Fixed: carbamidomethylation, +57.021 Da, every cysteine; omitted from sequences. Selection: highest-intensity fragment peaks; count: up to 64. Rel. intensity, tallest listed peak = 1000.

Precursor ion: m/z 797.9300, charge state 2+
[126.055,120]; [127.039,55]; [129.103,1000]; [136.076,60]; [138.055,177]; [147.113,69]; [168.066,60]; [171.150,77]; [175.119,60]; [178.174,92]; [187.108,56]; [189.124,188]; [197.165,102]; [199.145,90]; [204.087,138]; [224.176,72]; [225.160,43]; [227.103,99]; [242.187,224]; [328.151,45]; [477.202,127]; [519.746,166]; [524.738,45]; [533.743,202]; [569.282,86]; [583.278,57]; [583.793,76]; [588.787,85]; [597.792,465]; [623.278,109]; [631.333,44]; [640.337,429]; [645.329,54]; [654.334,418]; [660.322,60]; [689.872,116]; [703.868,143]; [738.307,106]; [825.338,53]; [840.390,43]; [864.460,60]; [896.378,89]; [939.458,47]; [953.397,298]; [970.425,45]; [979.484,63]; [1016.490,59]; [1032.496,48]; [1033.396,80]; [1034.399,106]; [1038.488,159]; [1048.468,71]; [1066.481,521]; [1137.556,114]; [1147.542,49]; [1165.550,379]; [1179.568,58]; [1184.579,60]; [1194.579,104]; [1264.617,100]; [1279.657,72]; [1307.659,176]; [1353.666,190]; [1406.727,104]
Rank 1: KLPETGTHDSAGLVVA
Confidence in the match: 0.90
Competing matches: nothing close
Modified residues: none
Monoisotopic mass: 1593.8362 Da
Matched intensity: 31%
Cleavages seen: 7 of 15
Cleavage: one end was not made by the enzyme
Stretches of unproven order: K1-L2, P3-H8, S10-A11, V15-A16
Fragment assignments: b12²⁺ (597.792), b13²⁺ (654.334), b2 (242.187), y14 (1353.666), y2 (189.124), b13 (1307.659), b14²⁺ (703.868), b11 (1137.556), internal-PETGTH (623.278), b14 (1406.727), b12 (1194.579), b11²⁺ (569.282), b12-H2O²⁺ (588.787), b2-H2O (224.176), b9 (979.484), b8 (864.460), b13-H2O²⁺ (645.329), internal-PET (328.151), b2-NH3 (225.160)

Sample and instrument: The enzyme used for digestion was trypsin. Peptides were fragmented with HCD and the spectra were recorded on Orbitrap Fusion Lumos.